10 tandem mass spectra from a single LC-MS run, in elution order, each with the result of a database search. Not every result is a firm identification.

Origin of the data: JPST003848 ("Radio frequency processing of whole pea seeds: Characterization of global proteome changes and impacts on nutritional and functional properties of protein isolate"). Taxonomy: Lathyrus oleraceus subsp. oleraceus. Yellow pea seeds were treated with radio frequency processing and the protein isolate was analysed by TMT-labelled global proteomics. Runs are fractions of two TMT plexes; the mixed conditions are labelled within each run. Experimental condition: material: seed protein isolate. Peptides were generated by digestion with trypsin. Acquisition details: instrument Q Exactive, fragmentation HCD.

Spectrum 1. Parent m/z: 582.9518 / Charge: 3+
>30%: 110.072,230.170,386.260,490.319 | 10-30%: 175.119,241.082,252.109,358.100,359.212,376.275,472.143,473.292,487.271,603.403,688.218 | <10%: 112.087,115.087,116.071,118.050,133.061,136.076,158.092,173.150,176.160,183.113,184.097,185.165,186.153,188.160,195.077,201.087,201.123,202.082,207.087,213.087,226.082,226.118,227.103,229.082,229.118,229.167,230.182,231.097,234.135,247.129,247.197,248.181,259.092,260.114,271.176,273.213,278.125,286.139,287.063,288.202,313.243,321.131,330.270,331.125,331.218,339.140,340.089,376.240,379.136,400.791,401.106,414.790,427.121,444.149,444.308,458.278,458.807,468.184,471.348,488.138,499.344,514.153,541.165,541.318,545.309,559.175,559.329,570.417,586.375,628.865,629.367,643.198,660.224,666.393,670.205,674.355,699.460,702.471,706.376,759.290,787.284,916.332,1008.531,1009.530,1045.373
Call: AC[+45.9877]HNSEVEEVIK[+229.1629]N
Est. probability: 0.90
Could also be: nothing close
Peak identities:
110.072	H immonium
133.061	y1
230.170	tag ion
321.131	internal HNS-18
331.125	internal NSE
339.140	internal HNS
340.089	b3-18
358.100	b3
401.106	internal C[+45.9877]HN
444.149	a4
468.184	internal HNSE
472.143	b4
473.292	y2-17
488.138	internal C[+45.9877]HNS
490.319	y2
541.165	b5-18
559.175	b5
570.417	internal VIK[+229.1629]
586.375	y3-17
603.403	y3
660.224	a6
670.205	b6-18
688.218	b6
699.460	internal EVIK[+229.1629]
702.471	y4
759.290	a7
787.284	b7
916.332	b8
1045.373	b9

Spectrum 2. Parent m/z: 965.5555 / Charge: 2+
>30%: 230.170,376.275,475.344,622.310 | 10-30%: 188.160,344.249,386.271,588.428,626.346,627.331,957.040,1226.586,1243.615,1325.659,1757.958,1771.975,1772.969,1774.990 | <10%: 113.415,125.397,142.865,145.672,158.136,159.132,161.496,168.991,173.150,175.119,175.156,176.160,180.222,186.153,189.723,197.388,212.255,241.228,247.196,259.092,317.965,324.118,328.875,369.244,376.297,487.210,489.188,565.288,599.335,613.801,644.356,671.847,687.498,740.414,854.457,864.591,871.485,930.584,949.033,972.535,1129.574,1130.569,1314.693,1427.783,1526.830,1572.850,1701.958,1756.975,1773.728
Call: [TMT6plex]-RQ[Deamidated]EINEENVIVK[TMT6plex]
Est. probability: 0.95
Could also be: nothing close
Elemental formula: C78[13C]8H146N20[15N]2O27
Error: +1.4 ppm
Peak identities:
230.170	tag ion
259.092	internal Q[Deamidated]E
376.275	y1
386.271	b1
475.344	y2
565.288	b7(2+)
588.428	y3
613.801	b8-17(2+)
622.310	b8(2+)
626.346	b3-18
627.331	b3-17
644.356	b3
671.847	b9(2+)
687.498	y4
740.414	b4-17
854.457	b5-17
871.485	b5
930.584	y6
957.040	precursor-17(2+)
1129.574	b7
1130.569	b7 isotope
1226.586	b8-17
1243.615	b8
1325.659	b9-17
1526.830	y11-18

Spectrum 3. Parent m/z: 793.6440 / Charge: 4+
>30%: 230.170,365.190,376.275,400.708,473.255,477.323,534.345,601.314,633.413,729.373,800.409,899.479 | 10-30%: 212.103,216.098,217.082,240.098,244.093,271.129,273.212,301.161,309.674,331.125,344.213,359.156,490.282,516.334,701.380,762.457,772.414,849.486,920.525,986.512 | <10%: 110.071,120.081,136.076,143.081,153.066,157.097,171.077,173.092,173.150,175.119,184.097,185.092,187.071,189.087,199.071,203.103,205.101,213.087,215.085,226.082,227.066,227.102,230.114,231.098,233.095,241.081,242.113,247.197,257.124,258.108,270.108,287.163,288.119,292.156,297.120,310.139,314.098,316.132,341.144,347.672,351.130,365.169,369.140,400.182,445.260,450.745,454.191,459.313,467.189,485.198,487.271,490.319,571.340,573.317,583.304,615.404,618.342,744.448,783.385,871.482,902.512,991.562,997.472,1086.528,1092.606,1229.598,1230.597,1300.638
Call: [TMT6plex]-GGEQQAVSQDATMTEQTSTAASEVGTK[TMT6plex] via the M+1 peak
Est. probability: 0.98
Could also be: nothing close
Elemental formula: C123[13C]8H218N34[15N]2O52S
Peak identities:
143.081	internal AA
157.097	internal VG
171.077	internal TS-18
173.092	internal AT
187.071	internal GE
189.087	internal TS
199.071	internal SE-18
203.103	internal TE-28
205.101	internal TM-28
212.103	internal QT-18
213.087	internal TE-18
215.085	internal TM-18
216.098	internal SQ
217.082	internal SE
230.114	internal QT
230.170	tag ion
231.098	internal TE
233.095	internal TM
240.098	internal EQ-18
244.093	internal QD
257.124	internal QQ
258.108	internal EQ
270.108	internal DAT-18
288.119	internal DAT
331.125	internal SQD
341.144	internal TEQ-18
344.213	b2
359.156	internal TEQ
376.275	y1
445.260	a3
459.313	y2-18
473.255	b3
477.323	y2
516.334	y3-18
534.345	y3
573.317	a4
583.304	b4-18
601.314	b4
615.404	y4-18
633.413	y4
701.380	a5
729.373	b5
744.448	y5-18
762.457	y5
772.414	a6
783.385	b6-17
800.409	b6
849.486	y6
871.482	a7
899.479	b7
902.512	y7-18
920.525	y7
986.512	b8
991.562	y8
1092.606	y9
1229.598	b10
1230.597	b10 isotope
1300.638	b11

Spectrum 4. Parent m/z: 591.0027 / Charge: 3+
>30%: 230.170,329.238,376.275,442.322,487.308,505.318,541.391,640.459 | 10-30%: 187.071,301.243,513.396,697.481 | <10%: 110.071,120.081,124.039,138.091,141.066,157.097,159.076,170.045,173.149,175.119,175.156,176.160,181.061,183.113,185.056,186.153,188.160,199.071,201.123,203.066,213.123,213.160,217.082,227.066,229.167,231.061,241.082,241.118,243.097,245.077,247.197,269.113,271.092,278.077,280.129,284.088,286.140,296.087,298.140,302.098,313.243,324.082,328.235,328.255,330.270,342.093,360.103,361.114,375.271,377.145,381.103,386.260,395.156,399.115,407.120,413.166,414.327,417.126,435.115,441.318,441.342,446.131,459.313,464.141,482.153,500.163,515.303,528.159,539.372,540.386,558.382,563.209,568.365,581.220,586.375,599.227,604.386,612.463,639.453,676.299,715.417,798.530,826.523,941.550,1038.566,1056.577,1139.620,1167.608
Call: [TMT6plex]-VIVVGEDDE[Dehydrated]VEK[TMT6plex]
Est. probability: 0.65
Could also be: [TMT6plex]-VIVVGEDD[Dehydrated]EVEK[TMT6plex] (prob. 0.25); other (prob. 0.10)
Peak identities (best match):
157.097	internal VG
159.076	internal GE-28
187.071	internal GE
199.071	internal DE[Dehydrated]-28
203.066	internal DD-28
213.160	internal IV
217.082	internal ED-28
227.066	internal DE[Dehydrated]
230.170	tag ion
231.061	internal DD
245.077	internal ED
284.088	internal GED-18
286.140	internal VGE
301.243	a1
302.098	internal GED
324.082	internal DDE[Dehydrated]-18
329.238	b1
342.093	internal DDE[Dehydrated]
360.103	internal EDD
376.275	y1
414.327	a2
417.126	internal GEDD
442.322	b2
487.308	y2-18
505.318	y2
513.396	a3
541.391	b3
586.375	y3-18
604.386	y3
612.463	a4
640.459	b4
697.481	b5
715.417	y4
798.530	a6
826.523	b6
941.550	b7
1038.566	b8-18
1056.577	b8
1139.620	a9
1167.608	b9

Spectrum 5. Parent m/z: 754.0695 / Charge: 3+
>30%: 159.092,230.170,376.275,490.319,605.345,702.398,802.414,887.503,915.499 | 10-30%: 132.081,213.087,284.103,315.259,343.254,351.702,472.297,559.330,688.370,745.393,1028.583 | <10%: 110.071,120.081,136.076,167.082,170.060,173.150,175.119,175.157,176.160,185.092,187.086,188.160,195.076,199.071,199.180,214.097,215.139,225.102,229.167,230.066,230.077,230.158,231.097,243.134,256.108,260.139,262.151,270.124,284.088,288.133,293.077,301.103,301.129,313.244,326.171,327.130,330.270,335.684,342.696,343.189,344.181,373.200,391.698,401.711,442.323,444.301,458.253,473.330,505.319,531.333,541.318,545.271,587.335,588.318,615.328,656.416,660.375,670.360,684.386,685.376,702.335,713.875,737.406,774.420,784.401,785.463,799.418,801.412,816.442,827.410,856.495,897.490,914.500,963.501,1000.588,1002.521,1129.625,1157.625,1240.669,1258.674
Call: [TMT6plex]-IESEGGLIETWNPN[Deamidated]NK[TMT6plex]
Est. probability: 0.98
Could also be: nothing close
Elemental formula: C94[13C]8H160N22[15N]2O33
Error: +3.4 ppm
Peak identities:
159.092	W immonium
185.092	internal PN[Deamidated]-28
213.087	internal PN[Deamidated]
215.139	internal IE-28
230.077	internal N[Deamidated]N
230.170	tag ion
231.097	internal ET
243.134	internal IE
260.139	internal TW-28
270.124	internal TW-18
288.133	internal TW
301.129	internal WN
315.259	a1
326.171	internal IET-18
327.130	internal NPN[Deamidated]
343.189	y4-17(2+)
343.254	b1
344.181	internal IET
351.702	y4(2+)
376.275	y1
444.301	a2
472.297	b2
490.319	y2
531.333	a3
541.318	b3-18
559.330	b3
587.335	y3-18
588.318	y3-17
605.345	y3
660.375	a4
670.360	b4-18
684.386	y4-18
685.376	y4-17
688.370	b4
702.398	y4
745.393	b5
774.420	a6
784.401	b6-18
799.418	y5-17
802.414	b6
816.442	y5
887.503	a7
897.490	b7-18
915.499	b7
1000.588	a8
1002.521	y6
1028.583	b8
1129.625	a9
1157.625	b9
1240.669	b10-18
1258.674	b10

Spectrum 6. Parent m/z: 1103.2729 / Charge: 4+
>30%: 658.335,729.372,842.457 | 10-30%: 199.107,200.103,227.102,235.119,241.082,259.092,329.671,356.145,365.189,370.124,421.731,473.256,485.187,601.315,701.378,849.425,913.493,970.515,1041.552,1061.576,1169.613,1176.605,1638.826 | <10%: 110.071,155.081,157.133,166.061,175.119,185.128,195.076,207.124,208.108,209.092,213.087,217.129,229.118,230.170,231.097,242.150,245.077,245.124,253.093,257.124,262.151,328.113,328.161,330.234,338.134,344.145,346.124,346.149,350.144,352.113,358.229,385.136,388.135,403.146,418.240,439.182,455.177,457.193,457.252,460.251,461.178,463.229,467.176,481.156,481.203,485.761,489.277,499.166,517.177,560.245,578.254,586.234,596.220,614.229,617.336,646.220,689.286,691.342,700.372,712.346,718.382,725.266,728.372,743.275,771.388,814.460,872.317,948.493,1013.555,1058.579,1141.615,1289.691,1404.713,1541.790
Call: [TMT6plex]-QDQGAIAGAQPEEEEEEVDETGVEPHDIDLVMTQAGVSR via the M+2 peak
Est. probability: 0.99
Could also be: nothing close
Elemental formula: C180[13C]4H292N49[15N]O73S
Peak identities:
110.071	H immonium
157.133	internal AI-28
175.119	y1
185.128	internal AI
199.107	internal PE-28
200.103	internal AQ
207.124	internal PH-28
209.092	internal PE-18
213.087	internal ET-18
227.102	internal PE
229.118	internal EV
230.170	tag ion
231.097	internal ET
235.119	internal PH
241.082	internal EE-18
242.150	internal GAI
245.077	internal DE
245.124	y2-17
253.093	internal HD
257.124	internal QGA
259.092	internal EE
262.151	y2
328.113	internal DET-18
328.161	internal AGAQ
330.234	a1
338.134	internal PEE-18
344.145	internal EVD
346.124	internal DET
350.144	internal PHD
356.145	internal PEE
358.229	b1
370.124	internal EEE-18
388.135	internal EEE
403.146	internal DETG
418.240	y4
463.229	internal VEPH
473.256	b2
481.203	internal HDID
485.187	internal PEEE
489.277	y5
517.177	internal EEEE
578.254	internal PHDID
601.315	b3
614.229	internal PEEEE
617.336	y6
658.335	b4
691.342	internal PHDIDL
700.372	y7-18
701.378	a5
712.346	b5-17
718.382	y7
729.372	b5
743.275	internal PEEEEE
771.388	y14(2+)
814.460	a6
842.457	b6
849.425	y8
913.493	b7
948.493	y9
970.515	b8
1013.555	a9
1041.552	b9
1061.576	y10
1141.615	a10
1169.613	b10
1176.605	y11
1289.691	y12
1404.713	y13
1638.826	y15

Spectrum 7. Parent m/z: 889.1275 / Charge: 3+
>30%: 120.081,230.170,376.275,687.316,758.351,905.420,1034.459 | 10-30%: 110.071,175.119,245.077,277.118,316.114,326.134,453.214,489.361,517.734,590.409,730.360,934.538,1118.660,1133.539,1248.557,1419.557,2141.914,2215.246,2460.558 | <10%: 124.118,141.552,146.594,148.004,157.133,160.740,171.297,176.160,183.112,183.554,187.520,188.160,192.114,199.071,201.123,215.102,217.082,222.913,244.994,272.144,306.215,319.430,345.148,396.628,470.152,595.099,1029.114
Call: [TMT6plex]-S[Dehydrated]SDGEAFEVDEAVALESQTIK[TMT6plex]
Est. probability: 0.25
Could also be: [TMT6plex]-SSD[Dehydrated]GEAFEVDEAVALESQTIK[TMT6plex] (prob. 0.25); [TMT6plex]-SS[Dehydrated]DGEAFEVDEAVALESQTIK[TMT6plex] (prob. 0.25); [TMT6plex]-SSDGE[Dehydrated]AFEVDEAVALESQTIK[TMT6plex] (prob. 0.10)
Peak identities (best match):
120.081	F immonium
199.071	internal ES-18
215.102	internal VD
217.082	internal ES
230.170	tag ion
245.077	internal DE
277.118	internal FE
316.114	internal DEA
376.275	y1
489.361	y2
590.409	y3
687.316	b5
730.360	a6
758.351	b6
905.420	b7
934.538	y6
1034.459	b8
1118.660	y8
1133.539	b9
1248.557	b10

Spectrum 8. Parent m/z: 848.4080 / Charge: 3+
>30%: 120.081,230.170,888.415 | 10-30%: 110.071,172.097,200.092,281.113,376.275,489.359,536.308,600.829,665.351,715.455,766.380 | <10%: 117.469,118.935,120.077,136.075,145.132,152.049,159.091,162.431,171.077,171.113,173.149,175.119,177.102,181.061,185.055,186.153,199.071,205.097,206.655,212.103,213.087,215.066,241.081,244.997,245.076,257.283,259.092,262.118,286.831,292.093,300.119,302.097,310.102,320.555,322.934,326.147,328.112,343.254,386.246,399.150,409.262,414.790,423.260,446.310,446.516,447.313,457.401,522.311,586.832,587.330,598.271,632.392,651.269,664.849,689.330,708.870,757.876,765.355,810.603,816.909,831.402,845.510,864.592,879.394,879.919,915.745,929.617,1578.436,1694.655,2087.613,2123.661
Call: [TMT6plex]-K[TMT6plex]EEPEEESDEDIGFGLFD
Est. probability: 0.90
Could also be: nothing close
Elemental formula: C106[13C]8H169N21[15N]2O42
Error: +0.7 ppm
Peak identities:
120.081	F immonium
230.170	tag ion
262.118	internal GFG
281.113	y2
423.260	b3(2+)
536.308	b5(2+)
600.829	b6(2+)
665.351	b7(2+)
708.870	b8(2+)
766.380	b9(2+)
845.510	b3
888.415	b11(2+)

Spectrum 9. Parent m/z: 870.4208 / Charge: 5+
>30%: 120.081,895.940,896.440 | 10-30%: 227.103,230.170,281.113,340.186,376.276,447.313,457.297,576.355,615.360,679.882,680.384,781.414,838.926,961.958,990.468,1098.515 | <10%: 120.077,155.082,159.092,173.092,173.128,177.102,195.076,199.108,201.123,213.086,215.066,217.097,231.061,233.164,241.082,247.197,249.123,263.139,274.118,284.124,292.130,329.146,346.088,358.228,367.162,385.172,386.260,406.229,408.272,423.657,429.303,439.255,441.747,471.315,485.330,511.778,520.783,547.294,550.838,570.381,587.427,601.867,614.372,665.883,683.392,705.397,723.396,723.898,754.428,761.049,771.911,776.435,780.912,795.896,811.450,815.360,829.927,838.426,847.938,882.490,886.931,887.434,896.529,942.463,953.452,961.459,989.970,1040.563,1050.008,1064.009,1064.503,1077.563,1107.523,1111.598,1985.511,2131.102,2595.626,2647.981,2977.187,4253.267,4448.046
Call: [TMT6plex]-QVPEAGAGTAATAQEEDDDDVPELVPGETFETAAEEAK[TMT6plex] via the M+2 peak
Est. probability: 0.85
Could also be: [TMT6plex]-QVPEAGAGTAATAQ[Deamidated]EEDDDDVPELVPGETFETAAEEAK[TMT6plex] via the M+1 peak (prob. 0.05)
Elemental formula: C179[13C]8H291N43[15N]2O73
Peak identities (best match):
120.081	F immonium
230.170	tag ion
284.124	internal PGE
329.146	internal AQE
340.186	internal PEL
346.088	internal DDD
358.228	b1
376.276	y1
385.172	internal PGET
429.303	a2
439.255	internal VPEL
447.313	y2
457.297	b2
576.355	y3
683.392	b4
705.397	y4
754.428	b5
776.435	y5
795.896	y13-18(2+)
811.450	b6
882.490	b7
1040.563	b9
1077.563	y8
1111.598	b10

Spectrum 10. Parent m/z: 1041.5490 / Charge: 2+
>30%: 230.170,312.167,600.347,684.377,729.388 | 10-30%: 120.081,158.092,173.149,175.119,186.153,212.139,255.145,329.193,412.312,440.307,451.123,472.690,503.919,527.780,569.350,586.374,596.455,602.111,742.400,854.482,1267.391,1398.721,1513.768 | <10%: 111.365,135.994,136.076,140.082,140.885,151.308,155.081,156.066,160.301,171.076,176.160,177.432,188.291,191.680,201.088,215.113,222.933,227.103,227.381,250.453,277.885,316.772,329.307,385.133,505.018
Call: [TMT6plex]-PLEDGLAEAIDEGTIGPR
Est. probability: 0.90
Could also be: nothing close
Elemental formula: C87[13C]4H149N22[15N]O32
Error: -0.4 ppm
Peak identities:
155.081	internal GP
158.092	y1-17
175.119	y1
201.088	internal AE
230.170	tag ion
255.145	y2-17
312.167	y3-17
329.193	y3
412.312	a2
440.307	b2
569.350	b3
600.347	y6
684.377	b4
729.388	y7
854.482	b6
1398.721	y14